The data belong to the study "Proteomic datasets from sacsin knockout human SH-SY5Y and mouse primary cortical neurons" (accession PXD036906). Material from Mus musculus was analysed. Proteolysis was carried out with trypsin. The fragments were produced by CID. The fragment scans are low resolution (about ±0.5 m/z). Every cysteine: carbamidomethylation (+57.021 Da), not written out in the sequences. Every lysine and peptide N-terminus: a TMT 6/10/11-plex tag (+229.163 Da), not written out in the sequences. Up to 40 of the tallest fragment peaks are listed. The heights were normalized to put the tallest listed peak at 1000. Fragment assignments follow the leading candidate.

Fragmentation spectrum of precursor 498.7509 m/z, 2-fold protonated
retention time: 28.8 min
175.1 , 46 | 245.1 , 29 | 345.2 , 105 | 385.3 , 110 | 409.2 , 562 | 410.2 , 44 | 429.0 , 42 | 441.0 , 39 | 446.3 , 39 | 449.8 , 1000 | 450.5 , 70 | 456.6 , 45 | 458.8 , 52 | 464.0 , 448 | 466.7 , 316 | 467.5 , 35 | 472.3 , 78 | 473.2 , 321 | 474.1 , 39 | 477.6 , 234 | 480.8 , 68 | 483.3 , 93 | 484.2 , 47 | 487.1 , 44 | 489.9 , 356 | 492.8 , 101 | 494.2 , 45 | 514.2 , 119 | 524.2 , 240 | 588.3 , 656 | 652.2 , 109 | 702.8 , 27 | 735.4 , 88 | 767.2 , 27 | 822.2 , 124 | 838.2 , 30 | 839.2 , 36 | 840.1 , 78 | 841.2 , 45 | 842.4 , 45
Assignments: y1 175.1, y2-NH3 245.1, y3 409.2, y3 13C 410.2, b3 473.2, b3 13C 474.1, parent-H2O^2+ 489.9, y4 524.2, b4 588.3, b5 735.4, b6 822.2
Peptide: AGDDFSR (fairly confident, 90%)
Modifications: only the fixed ones | Monoisotopic mass: 995.4875 Da | Share of listed intensity explained: 42% | Bond coverage: 4 of 6 | Measured neutral mass: 995.487 Da | Stretches of unproven order: A1-D3